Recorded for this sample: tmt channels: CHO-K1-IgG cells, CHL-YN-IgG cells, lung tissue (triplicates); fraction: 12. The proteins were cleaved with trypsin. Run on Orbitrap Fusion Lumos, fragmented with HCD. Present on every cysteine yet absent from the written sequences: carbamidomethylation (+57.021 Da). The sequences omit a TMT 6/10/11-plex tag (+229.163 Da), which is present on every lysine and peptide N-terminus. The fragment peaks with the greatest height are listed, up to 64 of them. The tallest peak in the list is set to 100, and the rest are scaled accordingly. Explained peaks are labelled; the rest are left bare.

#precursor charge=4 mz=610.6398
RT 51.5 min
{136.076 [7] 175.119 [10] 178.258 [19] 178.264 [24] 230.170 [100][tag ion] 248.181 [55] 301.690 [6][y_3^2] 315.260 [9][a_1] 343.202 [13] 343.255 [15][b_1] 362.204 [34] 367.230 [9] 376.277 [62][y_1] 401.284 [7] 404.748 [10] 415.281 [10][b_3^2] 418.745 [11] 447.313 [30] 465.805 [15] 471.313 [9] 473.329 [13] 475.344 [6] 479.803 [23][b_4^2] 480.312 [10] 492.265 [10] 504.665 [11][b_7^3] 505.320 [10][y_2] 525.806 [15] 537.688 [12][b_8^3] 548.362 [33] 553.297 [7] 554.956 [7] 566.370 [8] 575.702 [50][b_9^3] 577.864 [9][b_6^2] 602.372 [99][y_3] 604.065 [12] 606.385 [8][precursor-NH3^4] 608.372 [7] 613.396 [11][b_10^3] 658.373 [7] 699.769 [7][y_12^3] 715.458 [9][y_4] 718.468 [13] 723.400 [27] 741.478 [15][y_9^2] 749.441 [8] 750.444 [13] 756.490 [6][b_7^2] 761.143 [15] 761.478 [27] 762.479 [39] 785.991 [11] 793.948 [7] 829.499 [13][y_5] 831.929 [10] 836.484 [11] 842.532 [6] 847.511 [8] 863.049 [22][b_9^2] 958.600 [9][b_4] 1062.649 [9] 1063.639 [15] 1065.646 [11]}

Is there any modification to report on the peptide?
None to report.

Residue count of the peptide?
A total of 13 residues.

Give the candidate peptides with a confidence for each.
IKEEPVKVNIPEK (99%)

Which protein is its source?
Lysine-specific demethylase RSBN1L isoform X2 (Rsbn1l, A0A8C2LG69), residues 756 to 768 (not unique: other genes encoding it, 2).